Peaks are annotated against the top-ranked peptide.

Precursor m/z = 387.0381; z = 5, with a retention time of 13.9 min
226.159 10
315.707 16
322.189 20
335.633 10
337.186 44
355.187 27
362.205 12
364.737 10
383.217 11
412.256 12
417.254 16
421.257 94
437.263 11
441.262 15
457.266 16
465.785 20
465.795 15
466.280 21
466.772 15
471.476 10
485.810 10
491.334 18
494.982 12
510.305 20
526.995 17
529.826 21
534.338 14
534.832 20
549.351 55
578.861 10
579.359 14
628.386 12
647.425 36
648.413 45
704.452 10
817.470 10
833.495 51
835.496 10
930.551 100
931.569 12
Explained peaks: 322.189 is y2; 421.257 is y3; 549.351 is y4; 648.413 is y5; 833.495 is y7; 417.254 is y7 2+; 930.551 is y8; 465.785 is y8 2+; 529.826 is y9 2+; 579.359 is y10 2+; 437.263 is b8 2+; 457.266 is y8-NH3 2+; 337.186 is b3-H2O; 510.305 is internal PGQVK; 647.425 is internal PPKPVK
Potential peptides:
  (+42.01)-SKPPPKPVKPGQVKVFR	99%
Modified residues: acetylation on the N-terminus | Chemical formula: C91H151N25O21 | Matched intensity: 63% | Cleavages seen: 8 of 16 | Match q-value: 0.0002 | Protein: Osteoclast-stimulating factor 1 (Ostf1, Q62422) | Residues: 2-18 | Organism: Mus musculus | Order not shown by the fragments: S1-P7, G11-Q12, F16-R17

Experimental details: The sample is from Mus musculus. The sample: material: liver; extract: endogenous peptide extract. The peptides were not produced by a protease digestion step. The mass spectrometer was timsTOF HT.